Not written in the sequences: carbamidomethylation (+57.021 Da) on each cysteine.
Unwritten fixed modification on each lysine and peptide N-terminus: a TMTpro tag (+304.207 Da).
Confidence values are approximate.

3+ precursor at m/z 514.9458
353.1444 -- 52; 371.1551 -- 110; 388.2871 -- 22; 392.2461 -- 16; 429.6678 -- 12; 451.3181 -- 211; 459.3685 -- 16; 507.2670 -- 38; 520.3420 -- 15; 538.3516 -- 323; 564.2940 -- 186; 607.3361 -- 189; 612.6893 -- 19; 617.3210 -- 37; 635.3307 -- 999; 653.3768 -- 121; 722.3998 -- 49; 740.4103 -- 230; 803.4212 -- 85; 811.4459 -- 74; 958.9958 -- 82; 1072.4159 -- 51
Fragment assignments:
y1 +K	451.3181
y2 +S	538.3516
y3 +D	653.3768
y4 +S	740.4103
y5 +A	811.4459
b1 +S	392.2461
b2 +D	507.2670
b3 +G	564.2940
b4 +A	635.3307
b6 +PA	803.4212
y2-H2O	520.3420
y4-H2O	722.3998
b4-H2O	617.3210
a4	607.3361
internal PASD	371.1551
Peptide: SDGAPASDSK (confidence 0.99)
Molecular formula: C52[13C]14H109N13[15N]4O24
Precursor mass error: -1.7 ppm
Organism: Homo sapiens

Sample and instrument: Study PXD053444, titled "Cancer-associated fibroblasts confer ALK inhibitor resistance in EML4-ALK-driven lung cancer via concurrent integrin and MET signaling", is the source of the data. Material from Homo sapiens was analysed. Sample conditions: run type: fraction series; extract: whole proteome (no phospho-enrichment); tmt channels: vehicle (DMSO) or ALK inhibitor (AL1), monoculture or coculture with fibroblasts, 4 replicates each; fraction: 07. Protein digestion was performed with trypsin. The spectra were recorded on Q Exactive.